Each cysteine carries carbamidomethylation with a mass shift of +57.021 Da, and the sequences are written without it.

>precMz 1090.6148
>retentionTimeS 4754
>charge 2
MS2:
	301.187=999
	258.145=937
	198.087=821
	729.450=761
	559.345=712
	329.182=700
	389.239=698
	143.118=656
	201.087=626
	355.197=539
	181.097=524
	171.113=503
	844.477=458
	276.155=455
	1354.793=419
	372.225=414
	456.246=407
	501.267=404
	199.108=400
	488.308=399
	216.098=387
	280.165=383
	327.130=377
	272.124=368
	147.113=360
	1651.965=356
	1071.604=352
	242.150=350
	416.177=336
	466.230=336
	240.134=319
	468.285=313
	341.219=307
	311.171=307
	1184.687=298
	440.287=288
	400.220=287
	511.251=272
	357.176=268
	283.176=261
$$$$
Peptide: ASGIAEPTVGLLNIDGIAVIEK [99%]
Modifications: none | Monoisotopic mass: 2179.2100 Da | Explained intensity: 83% | Bonds covered: 14 of 21 | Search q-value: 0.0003 | Organism: Treponema denticola | Precursor neutral mass: 2179.215 Da | Order not fixed by the main ion series: A1-G3, P7-V9, G10-L11, N13-I14, G16-I17
Assigned peaks:
int. GI-CO 143.118
y1 147.113
int. GI 171.113
int. PT-H2O 181.097
b3-H2O 198.087
int. PT 199.108
int. AE 201.087
b3 216.098
int. GIA 242.150
y2-H2O 258.145
y2 276.155
a4 301.187
b4-H2O 311.171
b4 329.182
int. LLN 341.219
int. PTVG 355.197
int. DGIA 357.176
a5 372.225
y3 389.239
b5 400.220
int. LNID 456.246
int. PTVGL 468.285
y4 488.308
b6-H2O 511.251
y5 559.345
y7 729.450
y8 844.477
y10 1071.604
y11 1184.687
y13 1354.793
y16 1651.965

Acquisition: Derived from Treponema denticola ATCC 35405. Digested with trypsin. The measurements used Q Exactive as the mass spectrometer and HCD for fragmentation.